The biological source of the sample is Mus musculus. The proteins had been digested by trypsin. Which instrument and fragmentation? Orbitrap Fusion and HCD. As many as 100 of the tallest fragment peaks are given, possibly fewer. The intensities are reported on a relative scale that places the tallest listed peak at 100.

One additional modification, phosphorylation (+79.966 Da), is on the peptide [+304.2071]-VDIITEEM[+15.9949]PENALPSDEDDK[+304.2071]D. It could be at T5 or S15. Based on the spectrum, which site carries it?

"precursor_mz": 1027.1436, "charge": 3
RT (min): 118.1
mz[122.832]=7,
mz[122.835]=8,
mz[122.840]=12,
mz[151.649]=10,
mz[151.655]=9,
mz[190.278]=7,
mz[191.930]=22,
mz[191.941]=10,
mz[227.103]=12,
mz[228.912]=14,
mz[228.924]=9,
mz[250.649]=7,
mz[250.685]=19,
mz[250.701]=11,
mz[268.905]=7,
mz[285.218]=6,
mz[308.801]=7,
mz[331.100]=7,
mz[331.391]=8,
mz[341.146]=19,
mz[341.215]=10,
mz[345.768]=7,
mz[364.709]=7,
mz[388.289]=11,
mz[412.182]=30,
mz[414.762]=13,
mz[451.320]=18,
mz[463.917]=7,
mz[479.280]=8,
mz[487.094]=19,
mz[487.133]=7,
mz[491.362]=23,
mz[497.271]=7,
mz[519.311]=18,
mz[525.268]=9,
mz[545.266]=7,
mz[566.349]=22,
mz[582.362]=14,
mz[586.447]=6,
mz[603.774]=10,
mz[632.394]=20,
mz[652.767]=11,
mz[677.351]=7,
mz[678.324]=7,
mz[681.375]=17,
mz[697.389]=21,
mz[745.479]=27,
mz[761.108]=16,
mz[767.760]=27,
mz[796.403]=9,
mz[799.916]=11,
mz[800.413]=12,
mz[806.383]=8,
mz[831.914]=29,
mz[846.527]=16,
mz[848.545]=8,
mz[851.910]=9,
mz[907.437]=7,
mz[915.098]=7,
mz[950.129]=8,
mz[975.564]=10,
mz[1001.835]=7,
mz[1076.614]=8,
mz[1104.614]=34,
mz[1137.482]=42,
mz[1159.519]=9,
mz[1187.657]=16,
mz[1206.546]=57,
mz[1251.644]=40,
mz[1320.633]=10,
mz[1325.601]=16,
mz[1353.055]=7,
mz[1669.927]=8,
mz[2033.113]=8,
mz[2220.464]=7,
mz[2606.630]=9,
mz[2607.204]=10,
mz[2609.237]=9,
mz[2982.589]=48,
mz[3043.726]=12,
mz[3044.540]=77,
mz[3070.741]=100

Localized to S15: [+304.2071]-VDIITEEM[+15.9949]PENALPS[+79.9663]DEDDK[+304.2071]D. With the modification on S15 there is a fit to b5 at 846.527, b7 at 1104.614 and b8 at 1251.644; with it on T5 there is not.

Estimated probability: 0.99
Fragment assignments: {"341.146": "PEN internal", "412.182": "PENA internal", "519.311": "b2", "525.268": "PENAL internal", "566.349": "y2", "603.774": "y8-H3PO4(2+)", "632.394": "b3", "652.767": "y8(2+)", "681.375": "y3", "745.479": "b4", "796.403": "y4", "846.527": "b5", "907.437": "y5-H2O", "975.564": "b6", "1076.614": "a7", "1104.614": "b7", "1187.657": "b8-CH4SO", "1206.546": "y8-H3PO4", "1251.644": "b8"}